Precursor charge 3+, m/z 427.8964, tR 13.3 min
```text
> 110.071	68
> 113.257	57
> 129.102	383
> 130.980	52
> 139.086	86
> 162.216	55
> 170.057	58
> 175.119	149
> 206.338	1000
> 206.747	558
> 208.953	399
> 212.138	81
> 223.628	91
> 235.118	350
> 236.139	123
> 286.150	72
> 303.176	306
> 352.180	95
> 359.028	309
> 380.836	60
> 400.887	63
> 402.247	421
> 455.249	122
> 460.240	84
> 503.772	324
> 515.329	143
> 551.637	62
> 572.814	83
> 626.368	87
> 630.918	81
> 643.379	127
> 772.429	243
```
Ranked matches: {"M[+15.9949]KPHEQLVQR": "almost certain"}
Chemical formula: C54H92N18O16S
Monoisotopic mass: 1280.6659 Da
Mass error: +1.1 ppm
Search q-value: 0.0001
Taxon: Pyrococcus furiosus
Measured neutral mass: 1280.667 Da
Order not fixed by the main ion series: M1-K2
Assignments:
immonium H: 110.071
y1: 175.119
b2-CH4SO: 212.138
y2-NH3: 286.150
y2: 303.176
y3: 402.247
y7^2: 455.249
y8^2: 503.772
y4: 515.329
y5-NH3: 626.368
y5: 643.379
y6: 772.429

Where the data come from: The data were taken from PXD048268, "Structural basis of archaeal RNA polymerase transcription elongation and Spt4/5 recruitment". Species: Pyrococcus furiosus. Recorded for this sample: material: His-tag affinity eluate from cell lysate; genotype: His-tagged rpoD (RNA polymerase subunit D); treatment: pulldown bait: His-tagged RNA polymerase; time: 12 hours growth; medium: half-strength SME with yeast extract, peptone, pyruvate; setting: 95 °C, anaerobic. Proteins were proteolysed with trypsin. Measurements were performed with Q Exactive HF as the instrument.